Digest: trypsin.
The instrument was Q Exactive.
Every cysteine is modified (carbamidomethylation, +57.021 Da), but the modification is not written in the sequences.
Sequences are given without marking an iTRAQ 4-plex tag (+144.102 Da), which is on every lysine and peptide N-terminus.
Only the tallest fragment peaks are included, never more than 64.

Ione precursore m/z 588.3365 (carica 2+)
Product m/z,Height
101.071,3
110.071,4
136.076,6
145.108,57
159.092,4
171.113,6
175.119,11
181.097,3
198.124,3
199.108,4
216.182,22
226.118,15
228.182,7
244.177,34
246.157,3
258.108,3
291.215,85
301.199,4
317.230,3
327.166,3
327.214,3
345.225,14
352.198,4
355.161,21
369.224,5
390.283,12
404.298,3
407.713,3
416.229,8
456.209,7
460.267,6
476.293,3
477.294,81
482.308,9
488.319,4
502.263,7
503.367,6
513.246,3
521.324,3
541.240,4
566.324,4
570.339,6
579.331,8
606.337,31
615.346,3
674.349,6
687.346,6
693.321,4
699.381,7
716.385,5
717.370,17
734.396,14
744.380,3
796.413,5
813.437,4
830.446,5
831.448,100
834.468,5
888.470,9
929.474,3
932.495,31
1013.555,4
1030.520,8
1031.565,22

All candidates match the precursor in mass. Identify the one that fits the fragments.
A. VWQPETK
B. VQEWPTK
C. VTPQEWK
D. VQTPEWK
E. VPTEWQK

Best fit: C
Matched b and y ions by option: 3 for A, 4 for B, 11 for C, 8 for D and 4 for E.

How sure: secure
Peak annotations:
- 101.071: imm Q
- 145.108: tag ion
- 159.092: imm W
- 171.113: internal TP-CO
- 181.097: internal TP-H2O
- 198.124: internal PQ-CO
- 199.108: internal TP
- 216.182: a1
- 226.118: internal PQ
- 244.177: b1
- 258.108: internal QE
- 291.215: y1
- 317.230: a2
- 327.166: internal TPQ
- 327.214: b2-H2O
- 345.225: b2
- 355.161: internal PQE
- 407.713: y5-NH3^2+
- 416.229: y5^2+
- 456.209: internal TPQE
- 460.267: y2-NH3
- 477.294: y2
- 541.240: internal PQEW
- 570.339: b4
- 579.331: parent-H2O^2+
- 606.337: y3
- 699.381: b5
- 716.385: y4-H2O
- 717.370: y4-NH3
- 734.396: y4
- 813.437: y5-H2O
- 831.448: y5
- 932.495: y6